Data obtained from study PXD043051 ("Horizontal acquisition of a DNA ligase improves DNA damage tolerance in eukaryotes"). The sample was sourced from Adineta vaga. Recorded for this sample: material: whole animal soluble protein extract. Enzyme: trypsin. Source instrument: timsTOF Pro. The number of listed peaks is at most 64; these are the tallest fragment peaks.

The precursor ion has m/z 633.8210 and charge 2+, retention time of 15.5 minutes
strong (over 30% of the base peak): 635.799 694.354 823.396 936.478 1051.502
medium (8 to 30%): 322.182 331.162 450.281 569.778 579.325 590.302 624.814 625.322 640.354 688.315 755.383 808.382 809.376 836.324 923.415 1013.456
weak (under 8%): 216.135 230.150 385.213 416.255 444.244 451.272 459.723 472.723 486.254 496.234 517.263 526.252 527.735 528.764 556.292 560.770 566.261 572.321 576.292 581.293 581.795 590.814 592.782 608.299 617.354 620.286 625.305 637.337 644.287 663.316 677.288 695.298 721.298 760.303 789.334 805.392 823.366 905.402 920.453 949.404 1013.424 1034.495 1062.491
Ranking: {"SKDIEDEFRK": "near certain"}
Precursor neutral mass: 1265.627 Da
Stretches of unproven order: F8-R9
Interpreted peaks: b2 = 216.14, b3 = 331.16, b4 = 444.24, y3 = 450.28, int KDIE = 486.25, y8++ = 526.25, b9++ = 560.77, y4 = 579.33, y9-H2O++ = 581.29, y9-NH3++ = 581.80, y9++ = 590.30, precursor-H2O++ = 624.81, precursor-NH3++ = 625.31, b6 = 688.32, y5 = 694.35, y6-H2O = 805.39, y6 = 823.40, y7 = 936.48, y8-NH3 = 1034.50, y8 = 1051.50